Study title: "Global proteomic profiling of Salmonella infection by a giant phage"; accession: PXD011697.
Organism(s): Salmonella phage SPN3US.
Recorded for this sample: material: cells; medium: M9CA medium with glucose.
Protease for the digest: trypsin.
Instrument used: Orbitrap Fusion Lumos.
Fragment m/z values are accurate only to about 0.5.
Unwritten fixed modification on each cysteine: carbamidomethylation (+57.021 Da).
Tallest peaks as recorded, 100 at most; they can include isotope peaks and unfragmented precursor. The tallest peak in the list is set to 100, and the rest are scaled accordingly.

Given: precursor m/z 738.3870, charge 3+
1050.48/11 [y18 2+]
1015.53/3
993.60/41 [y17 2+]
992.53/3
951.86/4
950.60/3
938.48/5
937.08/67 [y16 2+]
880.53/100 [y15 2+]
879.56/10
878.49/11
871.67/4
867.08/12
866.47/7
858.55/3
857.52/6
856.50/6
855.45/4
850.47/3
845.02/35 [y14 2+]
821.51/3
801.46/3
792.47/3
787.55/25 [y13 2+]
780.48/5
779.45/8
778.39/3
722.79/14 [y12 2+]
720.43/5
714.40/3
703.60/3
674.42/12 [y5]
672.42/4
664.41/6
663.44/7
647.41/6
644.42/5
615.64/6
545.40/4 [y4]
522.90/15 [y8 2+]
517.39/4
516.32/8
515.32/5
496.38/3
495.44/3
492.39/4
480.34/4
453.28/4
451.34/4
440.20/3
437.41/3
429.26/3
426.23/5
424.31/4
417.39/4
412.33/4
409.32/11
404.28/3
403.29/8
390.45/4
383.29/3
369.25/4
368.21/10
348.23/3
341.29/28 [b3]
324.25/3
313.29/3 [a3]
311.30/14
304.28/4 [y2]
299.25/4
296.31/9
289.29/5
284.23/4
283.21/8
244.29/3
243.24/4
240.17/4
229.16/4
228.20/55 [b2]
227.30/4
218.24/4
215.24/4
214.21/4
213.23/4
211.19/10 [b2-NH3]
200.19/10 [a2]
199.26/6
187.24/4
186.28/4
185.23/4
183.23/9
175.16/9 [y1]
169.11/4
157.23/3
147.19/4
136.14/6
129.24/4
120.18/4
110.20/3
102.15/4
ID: LNLLADETLADRVDEIQER
Confidence: near certain
Other candidates: none found
PTMs: none | Formula: C93H157N27O35 | Calculated monoisotopic mass: 2212.1335 Da | Error: +2.5 ppm | Explained intensity: 52% | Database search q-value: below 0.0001 | Precursor neutral mass: 2212.139 Da